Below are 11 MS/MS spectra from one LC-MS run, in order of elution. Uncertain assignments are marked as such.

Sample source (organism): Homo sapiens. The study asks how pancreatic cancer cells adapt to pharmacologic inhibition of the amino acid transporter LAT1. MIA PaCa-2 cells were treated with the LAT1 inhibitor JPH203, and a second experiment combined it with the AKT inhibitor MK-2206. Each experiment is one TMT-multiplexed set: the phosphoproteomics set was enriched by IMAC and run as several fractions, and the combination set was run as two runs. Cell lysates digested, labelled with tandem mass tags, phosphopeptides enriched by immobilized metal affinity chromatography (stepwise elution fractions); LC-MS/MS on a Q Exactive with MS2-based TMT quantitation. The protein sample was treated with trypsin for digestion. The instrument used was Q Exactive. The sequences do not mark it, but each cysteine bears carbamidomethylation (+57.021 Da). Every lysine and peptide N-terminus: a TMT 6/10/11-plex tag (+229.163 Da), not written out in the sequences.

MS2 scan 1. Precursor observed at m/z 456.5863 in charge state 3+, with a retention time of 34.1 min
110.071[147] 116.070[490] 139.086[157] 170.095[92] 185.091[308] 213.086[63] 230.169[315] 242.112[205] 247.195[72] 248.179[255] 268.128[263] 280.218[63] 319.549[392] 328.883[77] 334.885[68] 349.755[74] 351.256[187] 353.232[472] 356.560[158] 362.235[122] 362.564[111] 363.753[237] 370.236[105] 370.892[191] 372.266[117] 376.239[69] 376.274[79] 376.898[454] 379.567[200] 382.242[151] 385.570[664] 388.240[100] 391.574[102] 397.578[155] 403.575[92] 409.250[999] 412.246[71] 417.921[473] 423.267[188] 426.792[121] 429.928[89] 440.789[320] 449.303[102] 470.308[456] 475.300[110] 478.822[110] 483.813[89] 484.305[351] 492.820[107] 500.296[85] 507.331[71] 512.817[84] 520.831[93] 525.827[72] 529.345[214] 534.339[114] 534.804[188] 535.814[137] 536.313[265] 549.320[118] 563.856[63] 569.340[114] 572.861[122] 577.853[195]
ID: KRPGSTS[Phospho]P
Assignment confidence: 0.50
Other contenders: KRPGST[Phospho]SP (confidence 0.30); KRPGS[Phospho]TSP (confidence 0.15)
Protein's organism: Homo sapiens
Matched peaks (best match): 116.070 y1, 372.266 b2^2, 449.303 b4^2, 492.820 b5^2, 185.091 y2-98, 363.753 b2-17^2, 440.789 b4-17^2, 483.813 b5-18^2, 484.305 b5-17^2, 534.339 b6-18^2, 577.853 b7-98^2, 230.169 tag ion

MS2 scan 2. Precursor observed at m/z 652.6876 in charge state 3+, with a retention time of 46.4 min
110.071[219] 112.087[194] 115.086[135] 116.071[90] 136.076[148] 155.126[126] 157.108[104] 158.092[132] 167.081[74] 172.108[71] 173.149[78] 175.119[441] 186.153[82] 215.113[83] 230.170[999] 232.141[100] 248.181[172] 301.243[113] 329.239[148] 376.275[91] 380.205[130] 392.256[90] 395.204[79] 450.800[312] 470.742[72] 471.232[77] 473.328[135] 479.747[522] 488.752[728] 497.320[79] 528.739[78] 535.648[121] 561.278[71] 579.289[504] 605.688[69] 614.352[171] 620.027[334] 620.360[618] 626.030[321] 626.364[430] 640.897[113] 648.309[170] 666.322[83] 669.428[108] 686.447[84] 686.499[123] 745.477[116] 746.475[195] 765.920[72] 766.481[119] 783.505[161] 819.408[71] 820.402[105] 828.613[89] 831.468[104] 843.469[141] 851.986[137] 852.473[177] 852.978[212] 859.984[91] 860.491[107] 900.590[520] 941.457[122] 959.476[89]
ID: VKVDGPRS[Phospho]PSYGR
Assignment confidence: 0.98
Other contenders: none close
PTMs: phosphorylation on S8; Formula: C77[13C]8H141N22[15N]2O26P; Explained intensity: 49%; Protein's organism: Homo sapiens
Matched peaks: 175.119 y1, 232.141 y2, 395.204 y3, 579.289 y5, 528.739 y9^2, 329.239 b1, 686.499 b2, 900.590 b4, 450.800 b4^2, 157.108 y1-18, 158.092 y1-17, 215.113 y2-17, 561.278 y5-18, 648.309 y6-98, 479.747 y9-98^2, 301.243 a1, 620.027 p-98^3, 112.087 imm. R-17, 136.076 imm. Y, 230.170 tag ion, 620.360 p-98^3 isotope

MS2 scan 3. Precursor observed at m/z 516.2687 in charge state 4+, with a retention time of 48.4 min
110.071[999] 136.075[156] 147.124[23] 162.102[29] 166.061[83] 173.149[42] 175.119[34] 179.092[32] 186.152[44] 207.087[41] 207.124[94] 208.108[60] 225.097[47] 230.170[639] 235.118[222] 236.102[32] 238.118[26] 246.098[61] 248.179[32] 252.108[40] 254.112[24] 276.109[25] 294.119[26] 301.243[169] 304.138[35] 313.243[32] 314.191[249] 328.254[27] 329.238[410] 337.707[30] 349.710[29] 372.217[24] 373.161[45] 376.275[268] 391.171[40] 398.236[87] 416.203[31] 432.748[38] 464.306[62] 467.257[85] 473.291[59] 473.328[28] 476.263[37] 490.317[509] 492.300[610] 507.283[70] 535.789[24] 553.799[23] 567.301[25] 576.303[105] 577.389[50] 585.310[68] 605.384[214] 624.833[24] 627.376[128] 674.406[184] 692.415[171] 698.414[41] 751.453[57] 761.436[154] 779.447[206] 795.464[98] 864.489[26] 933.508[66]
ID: VYISSPHSS[Phospho]PAHNK
Assignment confidence: 0.95
Other contenders: none close
PTMs: phosphorylation on S9; Formula: C83[13C]8H143N22[15N]2O28P; Explained intensity: 84%; Protein's organism: Homo sapiens
Matched peaks: 376.275 y1, 490.317 y2, 627.376 y3, 314.191 y3^2, 698.414 y4, 349.710 y4^2, 795.464 y5, 398.236 y5^2, 329.238 b1, 492.300 b2, 605.384 b3, 692.415 b4, 779.447 b5, 507.283 b7^2, 473.291 y2-17, 864.489 y6-98, 432.748 y6-98^2, 476.263 y7-98^2, 674.406 b4-18, 761.436 b5-18, 585.310 b9-98^2, 301.243 a1, 464.306 a2, 577.389 a3, 751.453 a5, 207.087 int(HS-18), 207.124 int(PH-28), 225.097 int(HS), 235.118 int(PH), 252.108 int(HN), 110.071 imm. H, 136.075 imm. Y, 230.170 tag ion

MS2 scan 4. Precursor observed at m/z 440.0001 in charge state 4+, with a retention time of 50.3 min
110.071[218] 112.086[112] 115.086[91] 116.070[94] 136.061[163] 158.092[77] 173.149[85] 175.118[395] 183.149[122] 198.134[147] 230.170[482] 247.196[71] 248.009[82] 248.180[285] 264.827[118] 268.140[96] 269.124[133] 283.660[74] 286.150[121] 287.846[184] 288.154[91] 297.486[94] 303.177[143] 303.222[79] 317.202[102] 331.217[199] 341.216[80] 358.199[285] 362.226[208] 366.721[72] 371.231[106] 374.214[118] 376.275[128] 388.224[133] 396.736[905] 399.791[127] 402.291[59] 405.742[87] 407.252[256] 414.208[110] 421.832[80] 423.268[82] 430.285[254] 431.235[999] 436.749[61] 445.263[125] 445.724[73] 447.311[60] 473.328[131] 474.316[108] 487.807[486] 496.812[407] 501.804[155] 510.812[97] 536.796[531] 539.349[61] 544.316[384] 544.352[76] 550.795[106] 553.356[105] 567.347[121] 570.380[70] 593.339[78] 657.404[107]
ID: TVHRS[Phospho]PLLLGAQR
Assignment confidence: 0.99
Other contenders: none close
PTMs: phosphorylation on S5; Formula: C71[13C]4H131N23[15N]O22P; Explained intensity: 51%; Protein's organism: Homo sapiens
Matched peaks: 175.118 y1, 303.177 y2, 374.214 y3, 431.235 y4, 544.316 y5, 657.404 y6, 331.217 b1, 430.285 b2, 567.347 b3, 362.226 b4^2, 445.724 b5^2, 297.486 b5^3, 550.795 b7^2, 158.092 y1-17, 286.150 y2-17, 414.208 y4-17, 396.736 b5-98^2, 445.263 b6-98^2, 501.804 b7-98^2, 303.222 a1, 402.291 a2, 539.349 a3, 110.071 imm. H, 112.086 imm. R-17, 230.170 tag ion

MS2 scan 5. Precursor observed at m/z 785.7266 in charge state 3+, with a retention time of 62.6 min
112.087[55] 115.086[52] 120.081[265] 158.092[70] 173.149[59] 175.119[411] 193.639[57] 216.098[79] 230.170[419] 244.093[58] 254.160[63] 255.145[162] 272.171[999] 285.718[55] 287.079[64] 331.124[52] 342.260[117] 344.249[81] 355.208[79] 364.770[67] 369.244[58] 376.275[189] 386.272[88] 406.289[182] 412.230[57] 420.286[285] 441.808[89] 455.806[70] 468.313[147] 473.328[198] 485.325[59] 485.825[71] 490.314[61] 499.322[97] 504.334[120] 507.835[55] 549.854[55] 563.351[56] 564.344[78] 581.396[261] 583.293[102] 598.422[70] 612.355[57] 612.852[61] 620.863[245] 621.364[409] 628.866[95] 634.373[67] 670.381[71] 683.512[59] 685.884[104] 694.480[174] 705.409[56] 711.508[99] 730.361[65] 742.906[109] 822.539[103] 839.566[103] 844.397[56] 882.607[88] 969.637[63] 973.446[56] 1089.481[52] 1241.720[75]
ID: RVLLQASQDENFGNTT[Phospho]PR
Assignment confidence: 0.98
Other contenders: none close
PTMs: phosphorylation on T16; Formula: C94[13C]4H161N29[15N]O35P; Explained intensity: 60%; Protein's organism: Homo sapiens
Matched peaks: 175.119 y1, 272.171 y2, 386.272 b1, 193.639 b1^2, 598.422 b3, 711.508 b4, 839.566 b5, 420.286 b5^2, 455.806 b6^2, 499.322 b7^2, 563.351 b8^2, 620.863 b9^2, 158.092 y1-17, 254.160 y2-18, 255.145 y2-17, 355.208 y3-98, 468.313 b2-17, 581.396 b3-17, 694.480 b4-17, 822.539 b5-17, 490.314 b7-18^2, 612.355 b9-17^2, 683.512 a4, 216.098 int(SQ), 244.093 int(QD), 331.124 int(SQD), 112.087 imm. R-17, 120.081 imm. F, 230.170 tag ion, 612.852 b9-17^2 isotope

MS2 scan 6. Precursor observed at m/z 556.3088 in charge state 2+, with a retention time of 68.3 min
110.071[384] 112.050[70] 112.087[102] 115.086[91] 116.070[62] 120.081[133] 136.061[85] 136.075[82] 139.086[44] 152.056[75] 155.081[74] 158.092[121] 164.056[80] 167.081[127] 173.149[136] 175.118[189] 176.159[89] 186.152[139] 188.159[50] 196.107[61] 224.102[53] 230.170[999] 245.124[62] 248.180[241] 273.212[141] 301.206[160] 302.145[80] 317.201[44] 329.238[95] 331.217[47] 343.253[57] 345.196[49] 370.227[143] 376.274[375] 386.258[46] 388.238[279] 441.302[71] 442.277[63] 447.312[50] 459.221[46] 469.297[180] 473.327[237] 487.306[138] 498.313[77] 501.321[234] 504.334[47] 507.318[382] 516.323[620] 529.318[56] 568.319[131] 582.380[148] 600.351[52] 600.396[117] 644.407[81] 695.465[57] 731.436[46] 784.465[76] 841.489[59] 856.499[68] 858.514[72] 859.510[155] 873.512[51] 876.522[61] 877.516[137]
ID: AS[Phospho]VLLGSR
Assignment confidence: 0.98
Other contenders: none close
PTMs: phosphorylation on S2; Formula: C42[13C]4H84N12[15N]O16P; Explained intensity: 33%; Protein's organism: Homo sapiens
Matched peaks: 175.118 y1, 644.407 y6, 301.206 b1, 158.092 y1-17, 245.124 y2-17, 302.145 y3-17, 370.227 b2-98, 469.297 b3-98, 582.380 b4-98, 695.465 b5-98, 273.212 a1, 507.318 p-98^2, 112.087 imm. R-17, 230.170 tag ion

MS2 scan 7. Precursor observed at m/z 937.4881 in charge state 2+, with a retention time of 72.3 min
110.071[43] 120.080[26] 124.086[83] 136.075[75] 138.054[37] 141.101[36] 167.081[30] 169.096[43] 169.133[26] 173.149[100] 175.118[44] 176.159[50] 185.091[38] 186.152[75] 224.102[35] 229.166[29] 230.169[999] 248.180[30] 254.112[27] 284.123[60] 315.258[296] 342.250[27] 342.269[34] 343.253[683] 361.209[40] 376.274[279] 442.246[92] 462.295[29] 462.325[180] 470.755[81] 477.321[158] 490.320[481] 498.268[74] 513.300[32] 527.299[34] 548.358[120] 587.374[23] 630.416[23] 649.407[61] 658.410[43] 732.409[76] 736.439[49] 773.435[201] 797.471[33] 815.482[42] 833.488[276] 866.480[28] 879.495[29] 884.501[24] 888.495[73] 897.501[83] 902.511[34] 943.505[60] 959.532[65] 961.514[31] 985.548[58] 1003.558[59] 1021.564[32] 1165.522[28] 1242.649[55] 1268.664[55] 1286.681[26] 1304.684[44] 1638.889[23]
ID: LFPADTS[Phospho]PSTATK
Assignment confidence: 0.85
Other contenders: LFPADT[Phospho]SPSTATK (confidence 0.10)
PTMs: phosphorylation on S7; Formula: C75[13C]8H135N16[15N]2O28P; Explained intensity: 71%; Protein's organism: Homo sapiens
Matched peaks (best match): 376.274 y1, 477.321 y2, 548.358 y3, 649.407 y4, 736.439 y5, 833.488 y6, 343.253 b1, 490.320 b2, 587.374 b3, 658.410 b4, 773.435 b5, 815.482 y6-18, 902.511 y7-98, 1003.558 y8-98, 1286.681 y11-98, 943.505 b7-98, 315.258 a1, 462.325 a2, 630.416 a4, 888.495 p-98^2, 141.101 int(PA-28), 167.081 int(PS-18), 169.096 int(PA), 185.091 int(PS), 284.123 int(PAD), 120.080 imm. F, 230.169 tag ion

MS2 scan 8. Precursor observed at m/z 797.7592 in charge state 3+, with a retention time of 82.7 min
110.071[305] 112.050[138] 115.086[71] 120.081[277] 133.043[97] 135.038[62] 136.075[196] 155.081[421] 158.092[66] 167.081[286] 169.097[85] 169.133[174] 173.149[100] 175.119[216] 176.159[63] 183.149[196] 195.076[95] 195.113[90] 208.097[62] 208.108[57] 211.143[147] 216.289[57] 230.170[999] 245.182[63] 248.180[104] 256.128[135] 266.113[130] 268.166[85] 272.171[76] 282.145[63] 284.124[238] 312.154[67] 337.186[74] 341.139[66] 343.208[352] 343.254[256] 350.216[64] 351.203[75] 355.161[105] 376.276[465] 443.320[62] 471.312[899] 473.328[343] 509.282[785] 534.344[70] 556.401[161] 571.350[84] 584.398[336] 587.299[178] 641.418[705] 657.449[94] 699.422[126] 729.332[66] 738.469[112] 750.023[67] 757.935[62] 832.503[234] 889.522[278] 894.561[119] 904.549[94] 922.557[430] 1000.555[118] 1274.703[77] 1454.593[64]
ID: LQIGPPSPGEAQGPLLPS[Phospho]PAR
Assignment confidence: 0.99
Other contenders: none close
PTMs: phosphorylation on S18; Formula: C101[13C]4H173N27[15N]O33P; Explained intensity: 63%; Protein's organism: Homo sapiens
Matched peaks: 175.119 y1, 343.208 y3, 343.254 b1, 471.312 b2, 584.398 b3, 641.418 b4, 738.469 b5, 922.557 b7, 158.092 y1-17, 509.282 y5-98, 832.503 y8-98, 889.522 y9-98, 904.549 b7-18, 443.320 a2, 556.401 a3, 894.561 a7, 155.081 int(GP), 169.097 int(PA), 183.149 int(PL-28), 195.113 int(PP), 211.143 int(PL), 266.113 int(PGE-18), 268.166 int(IGP), 282.145 int(PPS), 284.124 int(PGE), 355.161 int(PGEA), 230.170 tag ion

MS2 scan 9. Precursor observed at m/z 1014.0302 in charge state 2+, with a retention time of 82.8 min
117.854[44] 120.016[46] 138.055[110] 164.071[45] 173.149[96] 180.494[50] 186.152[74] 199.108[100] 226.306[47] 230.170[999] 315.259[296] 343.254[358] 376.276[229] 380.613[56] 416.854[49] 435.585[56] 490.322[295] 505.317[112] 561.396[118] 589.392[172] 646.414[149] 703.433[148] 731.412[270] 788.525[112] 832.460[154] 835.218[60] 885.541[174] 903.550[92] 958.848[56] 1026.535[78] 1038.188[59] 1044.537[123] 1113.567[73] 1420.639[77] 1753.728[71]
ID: IFVGGLS[Phospho]PDTPEEK
Assignment confidence: 0.99
Other contenders: none close
PTMs: phosphorylation on S7; Formula: C83[13C]8H146N17[15N]2O30P; Explained intensity: 76%; Protein's organism: Homo sapiens
Matched peaks: 376.276 y1, 505.317 y2, 731.412 y4, 832.460 y5, 1044.537 y7, 343.254 b1, 490.322 b2, 589.392 b3, 646.414 b4, 703.433 b5, 1026.535 y7-18, 1113.567 y8-98, 885.541 b7-98, 315.259 a1, 561.396 a3, 199.108 int(TP), 230.170 tag ion

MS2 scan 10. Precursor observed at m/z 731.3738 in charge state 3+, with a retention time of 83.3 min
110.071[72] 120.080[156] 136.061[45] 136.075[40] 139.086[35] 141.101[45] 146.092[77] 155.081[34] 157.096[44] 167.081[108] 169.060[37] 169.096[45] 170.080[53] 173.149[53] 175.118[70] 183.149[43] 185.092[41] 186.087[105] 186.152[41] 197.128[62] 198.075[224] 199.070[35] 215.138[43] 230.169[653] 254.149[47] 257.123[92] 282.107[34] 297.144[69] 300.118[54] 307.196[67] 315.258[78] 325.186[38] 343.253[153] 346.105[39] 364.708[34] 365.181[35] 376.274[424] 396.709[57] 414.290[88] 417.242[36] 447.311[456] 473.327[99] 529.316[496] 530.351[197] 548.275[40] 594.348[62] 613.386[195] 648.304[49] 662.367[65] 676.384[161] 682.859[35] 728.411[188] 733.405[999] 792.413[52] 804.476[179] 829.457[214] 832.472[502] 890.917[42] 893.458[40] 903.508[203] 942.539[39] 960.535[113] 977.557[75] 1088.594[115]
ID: LADFGVAGQLTDT[Phospho]M[Oxidation]AK
Assignment confidence: 0.75
Other contenders: LADFGVAGQLT[Phospho]DTM[Oxidation]AK (confidence 0.20)
Matched peaks (best match): 376.274 y1, 447.311 y2, 594.348 y3, 343.253 b1, 414.290 b2, 529.316 b3, 676.384 b4, 733.405 b5, 832.472 b6, 903.508 b7, 960.535 b8, 1088.594 b9, 530.351 y3-64, 792.413 y5-98, 396.709 y5-98^2, 893.458 y6-98, 315.258 a1, 804.476 a6, 157.096 int(GV), 186.087 int(GQ), 197.128 int(LT-18), 215.138 int(LT), 257.123 int(AGQ), 120.080 imm. F, 230.169 tag ion

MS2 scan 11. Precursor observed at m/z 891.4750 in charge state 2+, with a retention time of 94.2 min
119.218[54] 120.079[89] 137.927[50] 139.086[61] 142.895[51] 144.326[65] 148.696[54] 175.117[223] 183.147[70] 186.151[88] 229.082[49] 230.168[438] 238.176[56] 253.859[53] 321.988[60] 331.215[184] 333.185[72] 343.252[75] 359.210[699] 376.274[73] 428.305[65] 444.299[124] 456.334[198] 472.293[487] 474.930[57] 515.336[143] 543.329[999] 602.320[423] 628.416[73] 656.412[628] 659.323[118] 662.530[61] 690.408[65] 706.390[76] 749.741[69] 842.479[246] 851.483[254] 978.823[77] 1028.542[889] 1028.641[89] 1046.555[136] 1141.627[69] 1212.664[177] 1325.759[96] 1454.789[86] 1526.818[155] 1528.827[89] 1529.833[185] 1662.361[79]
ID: ELALPLFS[Phospho]PATASR
Assignment confidence: 0.99
Other contenders: none close
PTMs: phosphorylation on S8; Formula: C75[13C]4H130N18[15N]O25P; Explained intensity: 68%; Protein's organism: Homo sapiens
Matched peaks: 175.117 y1, 333.185 y3, 602.320 y6, 359.210 b1, 472.293 b2, 543.329 b3, 656.412 b4, 1028.542 y10-98, 1141.627 y11-98, 1212.664 y12-98, 331.215 a1, 444.299 a2, 515.336 a3, 628.416 a4, 842.479 p-98^2, 120.079 imm. F, 230.168 tag ion